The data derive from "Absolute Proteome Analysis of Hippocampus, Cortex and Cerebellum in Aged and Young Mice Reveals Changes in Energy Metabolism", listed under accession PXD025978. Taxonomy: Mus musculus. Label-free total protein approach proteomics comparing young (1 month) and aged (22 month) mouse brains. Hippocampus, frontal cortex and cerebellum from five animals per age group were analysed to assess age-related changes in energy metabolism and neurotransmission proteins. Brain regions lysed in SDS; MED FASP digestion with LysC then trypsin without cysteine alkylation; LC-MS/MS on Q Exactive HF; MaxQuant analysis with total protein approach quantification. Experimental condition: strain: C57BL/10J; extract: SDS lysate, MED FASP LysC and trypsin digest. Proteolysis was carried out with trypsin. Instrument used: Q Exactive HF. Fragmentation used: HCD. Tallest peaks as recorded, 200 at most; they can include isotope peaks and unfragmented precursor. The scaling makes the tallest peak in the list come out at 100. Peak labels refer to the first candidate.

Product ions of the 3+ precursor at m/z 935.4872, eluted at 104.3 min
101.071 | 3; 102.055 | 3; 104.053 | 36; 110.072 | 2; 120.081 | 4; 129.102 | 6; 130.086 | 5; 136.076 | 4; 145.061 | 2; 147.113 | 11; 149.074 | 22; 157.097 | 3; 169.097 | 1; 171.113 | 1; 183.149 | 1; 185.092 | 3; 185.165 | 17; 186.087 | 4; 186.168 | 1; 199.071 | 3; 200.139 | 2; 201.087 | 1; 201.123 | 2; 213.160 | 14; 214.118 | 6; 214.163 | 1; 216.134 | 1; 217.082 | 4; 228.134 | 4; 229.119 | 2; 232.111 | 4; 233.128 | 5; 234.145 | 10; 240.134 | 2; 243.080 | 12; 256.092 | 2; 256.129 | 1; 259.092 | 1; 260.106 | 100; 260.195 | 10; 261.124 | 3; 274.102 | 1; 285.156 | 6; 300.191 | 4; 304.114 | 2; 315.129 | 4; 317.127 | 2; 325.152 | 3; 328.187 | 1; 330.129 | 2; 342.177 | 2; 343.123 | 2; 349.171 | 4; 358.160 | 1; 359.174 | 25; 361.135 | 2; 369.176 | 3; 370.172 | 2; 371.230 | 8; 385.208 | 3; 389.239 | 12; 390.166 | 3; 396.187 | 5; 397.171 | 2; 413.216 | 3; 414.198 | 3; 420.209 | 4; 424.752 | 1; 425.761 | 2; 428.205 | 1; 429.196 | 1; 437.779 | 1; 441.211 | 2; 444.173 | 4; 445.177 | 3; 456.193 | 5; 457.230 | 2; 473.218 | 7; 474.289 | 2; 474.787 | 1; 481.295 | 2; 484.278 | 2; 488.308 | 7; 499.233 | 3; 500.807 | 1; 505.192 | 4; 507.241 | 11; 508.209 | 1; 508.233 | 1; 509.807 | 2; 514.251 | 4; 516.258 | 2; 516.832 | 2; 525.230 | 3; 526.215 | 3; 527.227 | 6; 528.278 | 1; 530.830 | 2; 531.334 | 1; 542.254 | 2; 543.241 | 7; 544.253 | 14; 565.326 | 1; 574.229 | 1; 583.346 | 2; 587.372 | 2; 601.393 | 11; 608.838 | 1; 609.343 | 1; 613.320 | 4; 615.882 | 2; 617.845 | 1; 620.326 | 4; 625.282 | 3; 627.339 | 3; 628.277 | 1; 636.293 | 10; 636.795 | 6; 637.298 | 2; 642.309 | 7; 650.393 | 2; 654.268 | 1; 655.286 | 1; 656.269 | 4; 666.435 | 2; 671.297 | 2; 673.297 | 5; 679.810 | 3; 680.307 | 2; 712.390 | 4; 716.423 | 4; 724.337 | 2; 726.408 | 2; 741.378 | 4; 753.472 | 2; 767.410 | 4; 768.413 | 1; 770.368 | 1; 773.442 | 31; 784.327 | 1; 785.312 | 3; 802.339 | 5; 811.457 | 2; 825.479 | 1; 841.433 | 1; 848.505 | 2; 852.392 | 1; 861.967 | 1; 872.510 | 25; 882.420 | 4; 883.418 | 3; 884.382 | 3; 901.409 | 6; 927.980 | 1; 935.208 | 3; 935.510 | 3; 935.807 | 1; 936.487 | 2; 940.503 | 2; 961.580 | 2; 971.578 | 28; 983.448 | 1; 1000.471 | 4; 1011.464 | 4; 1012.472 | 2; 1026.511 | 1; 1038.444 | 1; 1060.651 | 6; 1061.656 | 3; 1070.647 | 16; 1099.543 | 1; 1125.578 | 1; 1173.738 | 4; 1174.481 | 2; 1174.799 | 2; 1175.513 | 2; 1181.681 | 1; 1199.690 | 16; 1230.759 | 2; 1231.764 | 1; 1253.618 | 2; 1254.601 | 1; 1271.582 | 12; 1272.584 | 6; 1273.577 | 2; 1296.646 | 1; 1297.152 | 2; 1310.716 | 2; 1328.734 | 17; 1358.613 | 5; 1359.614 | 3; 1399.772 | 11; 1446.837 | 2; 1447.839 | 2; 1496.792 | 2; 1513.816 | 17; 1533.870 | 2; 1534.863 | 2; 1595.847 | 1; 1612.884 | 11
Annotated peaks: 102.06 is imm(E) | 120.08 is imm(F) | 129.10 is y1-H2O | 130.09 is y1-NH3 | 136.08 is imm(Y) | 147.11 is y1 | 185.17 is a2 | 186.17 is a2+i | 213.16 is b2 | 214.16 is b2+i | 216.13 is y2-H2O | 234.15 is y2 | 256.09 is internal GSE-H2O | 274.10 is internal GSE | 300.19 is b3 | 304.11 is internal SES | 349.17 is y3 | 361.14 is internal GSES | 371.23 is internal LLGS | 390.17 is internal PYE | 420.21 is y4 | 425.76 is b8^2 | 474.29 is b9^2 | 474.79 is b9^2+i | 505.19 is internal PYED | 507.24 is y5 | 530.83 is b10^2 | 531.33 is b10^2+i | 587.37 is b11^2 | 615.88 is b12^2 | 620.33 is y6 | 636.29 is y11^2 | 636.80 is y11^2+i | 637.30 is y11^2+2i | 650.39 is b13-H2O^2 | 666.44 is b6 | 671.30 is y12-NH3^2 | 679.81 is y12^2 | 680.31 is y12^2+i | 882.42 is y8 | 883.42 is y8+i | 1011.46 is y9 | 1012.47 is y9+i | 1060.65 is b10 | 1061.66 is b10+i | 1173.74 is b11 | 1230.76 is b12 | 1231.76 is b12+i | 1271.58 is y11 | 1272.58 is y11+i | 1273.58 is y11+2i | 1296.65 is y24^2 | 1297.15 is y24^2+i | 1358.61 is y12 | 1359.61 is y12+i | 1446.84 is b14 | 1447.84 is b14+i | 1533.87 is b15 | 1534.86 is b15+i
Possible peptides:
  VLSPLRSPPLLGSESPYEDFLSADSK - confident, 99%
Intensity explained: 25%; Bond coverage: 18 of 25; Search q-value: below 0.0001; Residues the ladder does not order: V1-L2, P4-R6, S7-P8, S13-E14, P16-Y17, D19-F20